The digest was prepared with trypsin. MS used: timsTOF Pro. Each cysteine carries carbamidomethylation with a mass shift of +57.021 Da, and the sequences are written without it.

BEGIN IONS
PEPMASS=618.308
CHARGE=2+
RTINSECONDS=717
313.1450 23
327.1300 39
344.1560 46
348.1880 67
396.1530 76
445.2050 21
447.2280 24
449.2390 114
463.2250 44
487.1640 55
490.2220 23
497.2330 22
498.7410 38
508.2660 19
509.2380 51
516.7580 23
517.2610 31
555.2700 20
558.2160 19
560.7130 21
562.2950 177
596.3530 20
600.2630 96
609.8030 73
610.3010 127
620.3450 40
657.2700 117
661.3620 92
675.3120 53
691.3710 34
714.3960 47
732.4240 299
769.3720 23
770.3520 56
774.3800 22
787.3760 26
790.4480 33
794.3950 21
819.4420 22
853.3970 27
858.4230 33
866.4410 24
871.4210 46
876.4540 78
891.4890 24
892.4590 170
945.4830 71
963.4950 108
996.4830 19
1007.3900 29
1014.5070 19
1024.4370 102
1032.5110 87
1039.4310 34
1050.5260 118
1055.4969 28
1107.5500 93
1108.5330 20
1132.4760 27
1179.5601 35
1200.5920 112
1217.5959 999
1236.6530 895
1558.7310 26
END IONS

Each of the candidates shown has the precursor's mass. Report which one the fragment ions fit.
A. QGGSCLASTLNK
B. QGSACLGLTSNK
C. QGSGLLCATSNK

(B)
Matches (b and y ions) = 2 for A, 9 for B and 6 for C.

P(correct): 0.99
Assigned peaks:
- 327.1300: b4-NH3
- 344.1560: b4
- 348.1880: y3
- 449.2390: y4
- 487.1640: b5-NH3
- 516.7580: y10-H2O++
- 517.2610: y10-NH3++
- 609.8030: precursor-NH3++
- 657.2700: b7-NH3
- 732.4240: y7
- 769.3720: b8-H2O
- 770.3520: b8-NH3
- 787.3760: b8
- 892.4590: y8
- 945.4830: y9-H2O
- 963.4950: y9
- 1032.5110: y10-H2O
- 1050.5260: y10
- 1107.5500: y11